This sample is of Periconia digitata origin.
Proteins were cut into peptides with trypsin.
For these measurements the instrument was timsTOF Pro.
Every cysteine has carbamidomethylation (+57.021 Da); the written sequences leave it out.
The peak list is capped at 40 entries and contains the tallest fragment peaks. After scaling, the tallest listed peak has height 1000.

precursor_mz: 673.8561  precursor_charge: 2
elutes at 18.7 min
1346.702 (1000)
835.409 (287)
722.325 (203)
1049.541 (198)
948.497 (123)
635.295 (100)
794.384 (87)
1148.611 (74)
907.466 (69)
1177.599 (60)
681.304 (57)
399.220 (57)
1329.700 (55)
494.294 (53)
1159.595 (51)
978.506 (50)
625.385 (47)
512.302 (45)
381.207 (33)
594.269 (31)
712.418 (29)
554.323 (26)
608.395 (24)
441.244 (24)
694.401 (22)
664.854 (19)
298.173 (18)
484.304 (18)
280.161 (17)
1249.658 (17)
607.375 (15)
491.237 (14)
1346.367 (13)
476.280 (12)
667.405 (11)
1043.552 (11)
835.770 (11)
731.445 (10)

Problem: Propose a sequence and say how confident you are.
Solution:
* PTVTIISGSGEASK, 99%

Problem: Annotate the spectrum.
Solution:
m/z 491.237: y(5)+
m/z 635.295: y(7)+
m/z 722.325: y(8)+
m/z 835.409: y(9)+
m/z 948.497: y(10)+
m/z 1049.541: y(11)+
m/z 1148.611: y(12)+
m/z 1249.658: y(13)+
m/z 298.173: b(3)+
m/z 399.220: b(4)+
m/z 512.302: b(5)+
m/z 625.385: b(6)+
m/z 712.418: b(7)+
m/z 280.161: b(3)-H2O+
m/z 381.207: b(4)-H2O+
m/z 494.294: b(5)-H2O+
m/z 607.375: b(6)-H2O+
m/z 694.401: b(7)-H2O+
m/z 664.854: prec-H2O++
m/z 1346.702: prec+